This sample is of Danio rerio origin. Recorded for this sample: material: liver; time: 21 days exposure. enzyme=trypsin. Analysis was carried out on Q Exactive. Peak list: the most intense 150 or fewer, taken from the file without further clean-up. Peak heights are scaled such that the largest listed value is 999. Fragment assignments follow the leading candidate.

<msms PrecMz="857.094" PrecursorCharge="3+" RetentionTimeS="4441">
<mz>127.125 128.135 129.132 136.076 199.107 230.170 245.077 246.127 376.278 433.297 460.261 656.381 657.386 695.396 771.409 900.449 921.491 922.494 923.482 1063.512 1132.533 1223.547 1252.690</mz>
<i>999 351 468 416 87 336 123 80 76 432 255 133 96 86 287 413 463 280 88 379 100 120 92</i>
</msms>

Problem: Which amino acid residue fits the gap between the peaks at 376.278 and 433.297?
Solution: Gap: 57.019 | Match: glycine (G) | Residue mass: 57.021

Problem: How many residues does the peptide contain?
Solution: The peptide is 18 residues long.

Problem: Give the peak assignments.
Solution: 376.278 is y(1) +K(+229.16), 433.297 is y(2) +G, 695.396 is y(4) +FD, 921.491 is y(6) +PE, 460.261 is b(2) +(+229.16)-TE, 656.381 is b(4) +PV, 771.409 is b(5) +D, 900.449 is b(6) +E, 1063.512 is b(7) +Y, 1223.547 is b(8) +C(+57.02), 245.077 is int(DE), 136.076 is Y immonium, 230.170 is cleaved tag, 127.125 is tag reporter, 128.135 is tag reporter, 129.132 is tag reporter, 657.386 is b(4) iso1, 922.494 is y(6) iso1

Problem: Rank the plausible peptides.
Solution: (+229.16)-TEPVDEYC(+57.02)IQALPEFDGK(+229.16)
Chance of being right: 99%

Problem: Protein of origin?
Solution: Endoplasmin (hsp90b1, Q7T3L3), residues 569 to 586.

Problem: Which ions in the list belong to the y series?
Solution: y1, y2, y4 and y6.

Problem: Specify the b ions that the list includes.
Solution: b2, b4, b5, b6, b7 and b8.